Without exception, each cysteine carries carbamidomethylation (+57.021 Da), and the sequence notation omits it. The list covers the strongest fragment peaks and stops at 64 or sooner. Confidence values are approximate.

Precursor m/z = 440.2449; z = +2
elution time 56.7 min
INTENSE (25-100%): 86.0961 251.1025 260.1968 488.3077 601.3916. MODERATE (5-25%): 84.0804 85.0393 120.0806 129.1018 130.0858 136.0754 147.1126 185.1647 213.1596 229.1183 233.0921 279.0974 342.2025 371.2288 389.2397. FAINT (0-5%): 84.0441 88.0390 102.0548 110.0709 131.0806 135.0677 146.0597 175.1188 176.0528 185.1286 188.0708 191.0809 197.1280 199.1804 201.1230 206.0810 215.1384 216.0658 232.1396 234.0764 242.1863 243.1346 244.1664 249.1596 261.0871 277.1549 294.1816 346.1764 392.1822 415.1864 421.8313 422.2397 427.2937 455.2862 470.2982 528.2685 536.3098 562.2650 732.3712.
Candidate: DYIVELK
ID confidence: confident
Other possibilities: none in contention
PTMs: none; Calculated monoisotopic mass: 878.4749 Da; Error: +0.4 ppm; Intensity explained: 84%; Bond coverage: 5 of 6; Neutral mass: 878.475 Da; Order taken from the database: D1-Y2
Marked peaks: immonium E-H2O = 84.04, immonium K-NH3 = 84.08, immonium L/I = 86.10, a1 = 88.04, immonium E = 102.05, y1-H2O = 129.10, y1-NH3 = 130.09, immonium Y = 136.08, y1 = 147.11, internal-IV-CO = 185.16, internal-VE-CO = 201.12, internal-IV = 213.16, internal-EL-CO = 215.14, internal-VE = 229.12, y2-H2O = 242.19, internal-EL = 243.13, internal-YI-CO = 249.16, a2 = 251.10, y2 = 260.20, b2-H2O = 261.09, internal-YI = 277.15, b2 = 279.10, internal-IVE = 342.20, y3-H2O = 371.23, y3 = 389.24, b3 = 392.18, internal-IVEL = 455.29, y4-H2O = 470.30, y4 = 488.31, y5 = 601.39

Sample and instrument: This sample is of Lathyrus oleraceus origin. The study asks how lipids move from the chloroplast envelope to the thylakoid membrane, testing for direct membrane contacts. Pea chloroplast membranes were split into inner envelope and thylakoid fractions and then separated on continuous sucrose gradients. Serial gradient fractions were profiled by proteomics to find proteins enriched in an intermediate-density membrane population. The sample: material: chloroplast membrane fraction; extract: sucrose gradient membrane fraction, in-gel tryptic digest. Protease for the digest: trypsin. The peptides were measured on Orbitrap Eclipse.